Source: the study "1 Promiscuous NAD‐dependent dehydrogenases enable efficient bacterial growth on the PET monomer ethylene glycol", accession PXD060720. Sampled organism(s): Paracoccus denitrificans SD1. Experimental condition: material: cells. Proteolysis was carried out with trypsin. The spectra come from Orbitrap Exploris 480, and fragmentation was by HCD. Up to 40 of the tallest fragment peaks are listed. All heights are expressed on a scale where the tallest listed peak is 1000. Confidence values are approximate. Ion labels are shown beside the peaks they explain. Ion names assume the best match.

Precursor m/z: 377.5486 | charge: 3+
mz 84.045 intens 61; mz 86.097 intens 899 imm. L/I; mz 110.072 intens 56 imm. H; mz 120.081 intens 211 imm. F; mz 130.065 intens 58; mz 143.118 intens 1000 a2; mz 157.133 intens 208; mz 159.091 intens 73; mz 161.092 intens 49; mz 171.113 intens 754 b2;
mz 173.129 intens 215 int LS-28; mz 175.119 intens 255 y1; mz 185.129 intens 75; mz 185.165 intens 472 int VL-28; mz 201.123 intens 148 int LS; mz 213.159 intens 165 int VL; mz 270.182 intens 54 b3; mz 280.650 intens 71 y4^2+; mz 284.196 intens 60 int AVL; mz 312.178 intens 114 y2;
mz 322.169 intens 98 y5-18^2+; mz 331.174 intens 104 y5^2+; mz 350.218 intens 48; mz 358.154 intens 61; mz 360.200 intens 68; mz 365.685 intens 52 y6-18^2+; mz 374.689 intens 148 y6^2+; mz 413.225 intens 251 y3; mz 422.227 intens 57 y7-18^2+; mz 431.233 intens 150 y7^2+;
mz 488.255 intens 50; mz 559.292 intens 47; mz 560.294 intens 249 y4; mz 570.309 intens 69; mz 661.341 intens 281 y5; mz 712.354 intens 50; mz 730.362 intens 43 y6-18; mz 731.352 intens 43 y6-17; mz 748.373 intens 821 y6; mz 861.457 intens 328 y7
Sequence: VAVLSTFTHR - 0.99
PTMs: none | Monoisotopic mass: 1129.6244 Da | Precursor mass error: -0.4 ppm | Explained intensity: 89% | Bonds covered: 8 of 9 | Source protein: Periplasmic nitrate reductase (napA, A1BB88) | Protein positions: 241-250